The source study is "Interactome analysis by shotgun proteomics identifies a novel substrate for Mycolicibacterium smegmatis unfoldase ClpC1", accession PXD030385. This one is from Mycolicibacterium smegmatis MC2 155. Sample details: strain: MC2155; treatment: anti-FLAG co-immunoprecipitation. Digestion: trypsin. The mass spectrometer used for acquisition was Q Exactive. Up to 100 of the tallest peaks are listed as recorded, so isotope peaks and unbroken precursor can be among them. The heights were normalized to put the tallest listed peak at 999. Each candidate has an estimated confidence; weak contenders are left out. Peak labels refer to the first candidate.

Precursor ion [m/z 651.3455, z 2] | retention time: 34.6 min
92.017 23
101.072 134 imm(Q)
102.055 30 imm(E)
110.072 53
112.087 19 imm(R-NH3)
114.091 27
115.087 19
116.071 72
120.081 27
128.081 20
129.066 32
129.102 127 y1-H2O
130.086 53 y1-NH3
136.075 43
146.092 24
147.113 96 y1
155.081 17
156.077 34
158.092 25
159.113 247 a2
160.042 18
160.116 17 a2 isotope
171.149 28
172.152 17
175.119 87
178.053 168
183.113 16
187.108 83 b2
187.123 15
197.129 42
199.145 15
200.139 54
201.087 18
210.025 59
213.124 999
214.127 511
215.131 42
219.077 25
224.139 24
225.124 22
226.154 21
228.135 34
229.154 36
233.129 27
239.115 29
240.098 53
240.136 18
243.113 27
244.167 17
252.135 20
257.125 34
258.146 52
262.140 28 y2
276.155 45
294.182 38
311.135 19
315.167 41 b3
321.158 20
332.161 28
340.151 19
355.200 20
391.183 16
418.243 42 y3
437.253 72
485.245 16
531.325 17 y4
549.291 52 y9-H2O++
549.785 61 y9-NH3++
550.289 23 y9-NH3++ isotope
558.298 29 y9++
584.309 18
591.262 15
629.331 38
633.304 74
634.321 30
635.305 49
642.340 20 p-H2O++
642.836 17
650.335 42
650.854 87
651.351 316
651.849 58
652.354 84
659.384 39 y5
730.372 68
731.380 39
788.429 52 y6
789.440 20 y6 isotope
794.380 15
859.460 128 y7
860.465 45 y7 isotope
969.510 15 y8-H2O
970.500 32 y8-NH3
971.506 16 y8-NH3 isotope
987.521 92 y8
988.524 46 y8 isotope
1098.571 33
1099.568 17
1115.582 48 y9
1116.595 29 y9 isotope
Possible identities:
* SVQQAEQIRDK - 0.99
Mods: none | Formula: C53H92N18O20 | Calculated monoisotopic mass: 1300.6735 Da | Error: +2.2 ppm | Explained intensity: 28% | Backbone bonds with an ion: 9 of 10 | Protein match: Trigger factor (tig, A0R199) | Observed mass: 1300.676 Da